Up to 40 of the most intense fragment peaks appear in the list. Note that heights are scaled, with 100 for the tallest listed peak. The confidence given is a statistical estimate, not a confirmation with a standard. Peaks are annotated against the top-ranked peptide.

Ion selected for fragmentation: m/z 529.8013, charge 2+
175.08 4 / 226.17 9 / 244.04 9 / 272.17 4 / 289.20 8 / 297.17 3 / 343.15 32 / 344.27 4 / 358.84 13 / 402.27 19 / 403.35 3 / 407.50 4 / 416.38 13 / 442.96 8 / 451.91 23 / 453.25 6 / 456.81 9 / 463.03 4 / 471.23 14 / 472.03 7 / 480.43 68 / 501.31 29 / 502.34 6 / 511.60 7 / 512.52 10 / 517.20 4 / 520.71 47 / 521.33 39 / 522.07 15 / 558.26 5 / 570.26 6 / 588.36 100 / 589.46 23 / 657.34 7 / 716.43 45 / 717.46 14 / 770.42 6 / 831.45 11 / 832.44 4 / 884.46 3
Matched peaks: 588.36 is y5, 480.43 is y9++, 520.71 is prec-H2O++, 716.43 is y6, 343.15 is b4, 501.31 is y4, 451.91 is y8++, 589.46 is y5 13C, 402.27 is y3, 471.23 is b5, 717.46 is y6 13C, 416.38 is y7++, 358.84 is y6++, 831.45 is y7, 289.20 is y2, 657.34 is b7, 502.34 is y4 13C, 570.26 is y5-H2O, 770.42 is b8, 453.25 is b5-H2O, 558.26 is b6, 832.44 is y7 13C, 175.08 is y1, 272.17 is y2-NH3, 403.35 is y3 13C
Putative peptide: VGADKSVINR
Match probability: 0.99
Modifications: none
Formula: C44H79N15O15
Precursor error: +0.0 ppm
Explained intensity: 79%
Backbone bonds with an ion: 9 of 9
Protein match: Pectinesterase (KIW84_034786, A0A9D4Y0A7)
Residues: 351-360
Order taken from the database: none

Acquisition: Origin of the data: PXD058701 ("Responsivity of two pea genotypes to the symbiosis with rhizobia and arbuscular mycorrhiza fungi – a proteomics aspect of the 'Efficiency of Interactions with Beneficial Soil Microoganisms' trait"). Taxon: Lathyrus oleraceus. Sample details: strain: k-8274 (cv. Vendevil, highly responsive); material: root; treatment: Rhizobium leguminosarum bv. viciae RCAM 1026 + arbuscular mycorrhizal fungi; time: 4 weeks growth; medium: non-sterile soil. For digestion, trypsin was used. Instrument used: LTQ Orbitrap. Fragmentation used: CID. Fragments were measured at unit resolution, so match them within 0.5 m/z.